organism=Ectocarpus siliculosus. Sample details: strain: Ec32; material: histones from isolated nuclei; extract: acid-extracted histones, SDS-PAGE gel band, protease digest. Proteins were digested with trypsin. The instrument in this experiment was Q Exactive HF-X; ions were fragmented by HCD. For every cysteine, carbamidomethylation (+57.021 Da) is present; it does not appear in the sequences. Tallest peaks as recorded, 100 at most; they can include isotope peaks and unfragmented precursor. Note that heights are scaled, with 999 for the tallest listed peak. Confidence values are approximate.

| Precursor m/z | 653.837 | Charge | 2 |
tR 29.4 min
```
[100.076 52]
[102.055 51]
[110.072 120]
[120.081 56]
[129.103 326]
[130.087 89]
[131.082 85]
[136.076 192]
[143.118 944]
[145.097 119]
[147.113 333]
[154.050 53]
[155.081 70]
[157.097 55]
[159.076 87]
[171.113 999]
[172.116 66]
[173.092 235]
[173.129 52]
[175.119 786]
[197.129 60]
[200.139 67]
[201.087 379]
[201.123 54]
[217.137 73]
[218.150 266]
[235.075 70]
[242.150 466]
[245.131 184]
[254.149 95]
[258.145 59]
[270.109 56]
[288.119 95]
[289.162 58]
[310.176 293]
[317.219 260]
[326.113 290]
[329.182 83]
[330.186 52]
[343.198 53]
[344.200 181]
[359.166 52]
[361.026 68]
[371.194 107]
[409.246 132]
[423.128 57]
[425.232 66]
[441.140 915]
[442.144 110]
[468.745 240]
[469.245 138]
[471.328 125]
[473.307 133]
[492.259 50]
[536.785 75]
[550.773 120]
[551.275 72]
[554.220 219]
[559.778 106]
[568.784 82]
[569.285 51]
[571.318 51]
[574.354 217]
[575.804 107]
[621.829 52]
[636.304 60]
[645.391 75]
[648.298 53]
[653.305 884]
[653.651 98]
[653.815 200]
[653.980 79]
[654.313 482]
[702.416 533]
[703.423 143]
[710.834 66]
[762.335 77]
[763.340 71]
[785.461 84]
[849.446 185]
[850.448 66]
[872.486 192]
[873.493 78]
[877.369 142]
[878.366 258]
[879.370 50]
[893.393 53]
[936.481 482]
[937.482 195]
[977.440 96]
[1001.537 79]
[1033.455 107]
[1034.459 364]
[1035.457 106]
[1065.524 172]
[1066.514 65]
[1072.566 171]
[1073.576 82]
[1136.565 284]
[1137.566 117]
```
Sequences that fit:
#1 AVAESM[Oxidation]GATGVVAK (99%)
Formula: C54H95N15O20S
Theoretical neutral mass: 1305.6599 Da
Explained intensity: 53%
Cleavages seen: 11 of 13
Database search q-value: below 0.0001
Species: Ectocarpus siliculosus
Order taken from the database: A1-V2, G10-V11
Peaks accounted for:
147.113 → y1
218.150 → y2
317.219 → y3
473.307 → y5
574.354 → y6
645.391 → y7
702.416 → y8
849.446 → y9
425.232 → y9++
936.481 → y10
468.745 → y10++
1065.524 → y11
1136.565 → y12
568.784 → y12++
171.113 → b2
242.150 → b3
371.194 → b4
129.103 → y1-H2O
130.087 → y1-NH3
200.139 → y2-H2O
201.123 → y2-NH3
343.198 → y8-NH3++
872.486 → y10-CH4SO
1072.566 → y12-CH4SO
536.785 → y12-CH4SO++
559.778 → y12-H2O++
143.118 → a2
131.082 → TG-CO internal
145.097 → AT-CO internal
155.081 → AT-H2O internal
157.097 → GV internal
159.076 → TG internal
173.092 → AT internal
201.087 → AE internal
235.075 → SM[Oxidation] internal
258.145 → TGV internal
270.109 → AES-H2O internal
288.119 → AES internal
329.182 → ATGV internal
102.055 → Imm-E
172.116 → b2 iso1
469.245 → y10++ iso1
569.285 → y12++ iso1
703.423 → y8 iso1
850.448 → y9 iso1
873.493 → y10-CH4SO iso1
937.482 → y10 iso1
1073.576 → y12-CH4SO iso1
1137.566 → y12 iso1